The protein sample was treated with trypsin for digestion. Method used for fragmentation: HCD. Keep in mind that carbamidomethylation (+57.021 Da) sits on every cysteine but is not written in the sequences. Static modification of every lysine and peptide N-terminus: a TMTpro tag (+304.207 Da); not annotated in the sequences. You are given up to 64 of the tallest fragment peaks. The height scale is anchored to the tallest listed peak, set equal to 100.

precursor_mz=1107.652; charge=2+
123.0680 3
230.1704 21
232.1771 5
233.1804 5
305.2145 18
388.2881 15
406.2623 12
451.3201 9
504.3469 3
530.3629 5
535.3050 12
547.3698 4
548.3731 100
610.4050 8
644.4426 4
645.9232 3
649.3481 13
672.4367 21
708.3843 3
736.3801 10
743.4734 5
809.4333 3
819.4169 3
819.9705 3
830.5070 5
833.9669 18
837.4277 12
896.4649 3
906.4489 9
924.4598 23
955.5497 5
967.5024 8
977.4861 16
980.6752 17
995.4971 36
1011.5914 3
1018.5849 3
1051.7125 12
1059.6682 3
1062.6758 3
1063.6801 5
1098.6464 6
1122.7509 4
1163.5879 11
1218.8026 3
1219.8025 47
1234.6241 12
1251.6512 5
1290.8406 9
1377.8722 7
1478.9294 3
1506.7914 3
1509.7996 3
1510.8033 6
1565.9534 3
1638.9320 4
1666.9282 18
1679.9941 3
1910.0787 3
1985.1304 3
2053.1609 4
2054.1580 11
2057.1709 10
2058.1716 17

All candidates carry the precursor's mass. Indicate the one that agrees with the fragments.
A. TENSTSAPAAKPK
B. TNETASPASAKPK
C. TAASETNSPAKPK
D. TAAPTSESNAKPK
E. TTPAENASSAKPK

A.

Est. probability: 0.99
Labelled peaks: {"305.2145": "whole tag", "406.2623": "b1", "451.3201": "y1", "504.3469": "int. AK", "530.3629": "y2-H2O", "535.3050": "b2", "548.3731": "y2", "610.4050": "y6^2", "645.9232": "y7^2", "649.3481": "b3", "672.4367": "int. PAAK", "708.3843": "a4", "736.3801": "b4", "809.4333": "a5", "819.4169": "b5-H2O", "833.9669": "b11^2", "837.4277": "b5", "896.4649": "a6", "906.4489": "b6-H2O", "924.4598": "b6", "967.5024": "a7", "977.4861": "b7-H2O", "980.6752": "y3", "995.4971": "b7", "1051.7125": "y4", "1098.6464": "precursor-H2O^2", "1122.7509": "y5", "1163.5879": "b9", "1219.8025": "y6", "1234.6241": "b10", "1290.8406": "y7", "1377.8722": "y8", "1478.9294": "y9", "1565.9534": "y10", "1638.9320": "a11", "1666.9282": "b11", "1679.9941": "y11"}